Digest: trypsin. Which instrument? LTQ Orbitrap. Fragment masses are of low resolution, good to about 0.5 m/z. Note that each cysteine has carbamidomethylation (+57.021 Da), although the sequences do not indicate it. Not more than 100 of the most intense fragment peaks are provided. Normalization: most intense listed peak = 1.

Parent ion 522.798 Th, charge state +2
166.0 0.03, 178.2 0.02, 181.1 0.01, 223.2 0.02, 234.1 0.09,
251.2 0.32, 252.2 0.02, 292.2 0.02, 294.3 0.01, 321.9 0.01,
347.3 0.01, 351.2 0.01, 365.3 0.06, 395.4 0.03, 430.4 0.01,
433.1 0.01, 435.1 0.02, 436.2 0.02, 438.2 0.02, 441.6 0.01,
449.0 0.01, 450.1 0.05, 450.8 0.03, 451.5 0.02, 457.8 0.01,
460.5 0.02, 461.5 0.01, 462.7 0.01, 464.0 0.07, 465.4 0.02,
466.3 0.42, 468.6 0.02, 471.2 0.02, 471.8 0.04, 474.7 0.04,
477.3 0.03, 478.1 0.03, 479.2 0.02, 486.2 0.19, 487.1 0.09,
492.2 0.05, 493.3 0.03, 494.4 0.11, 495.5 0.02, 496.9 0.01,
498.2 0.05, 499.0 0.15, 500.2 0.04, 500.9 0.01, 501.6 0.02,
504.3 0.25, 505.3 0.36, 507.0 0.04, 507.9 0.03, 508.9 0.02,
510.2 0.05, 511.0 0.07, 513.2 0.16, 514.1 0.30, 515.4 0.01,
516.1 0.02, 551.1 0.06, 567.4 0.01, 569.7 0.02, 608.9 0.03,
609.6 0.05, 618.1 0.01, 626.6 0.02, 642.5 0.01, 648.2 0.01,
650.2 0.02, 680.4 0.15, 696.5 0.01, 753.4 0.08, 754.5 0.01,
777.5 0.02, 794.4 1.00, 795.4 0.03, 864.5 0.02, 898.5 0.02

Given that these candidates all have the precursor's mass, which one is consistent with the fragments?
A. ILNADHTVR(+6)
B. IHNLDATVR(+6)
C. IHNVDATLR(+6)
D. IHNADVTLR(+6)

Final answer: D, IHNADVTLR(+6). Matched b and y ions: 4 for A, 10 for B, 13 for C and 15 for D.

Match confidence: very high, 99%
Peaks accounted for:
m/z 223.2: a2
m/z 234.1: b2-NH3
m/z 251.2: b2
m/z 365.3: b3
m/z 395.4: y3
m/z 436.2: b4
m/z 466.3: y8 2+
m/z 477.3: y4-NH3
m/z 494.4: y4
m/z 495.5: y4 isotope
m/z 514.1: parent-H2O 2+
m/z 551.1: b5
m/z 680.4: y6
m/z 777.5: y7-NH3
m/z 794.4: y7
m/z 795.4: y7 isotope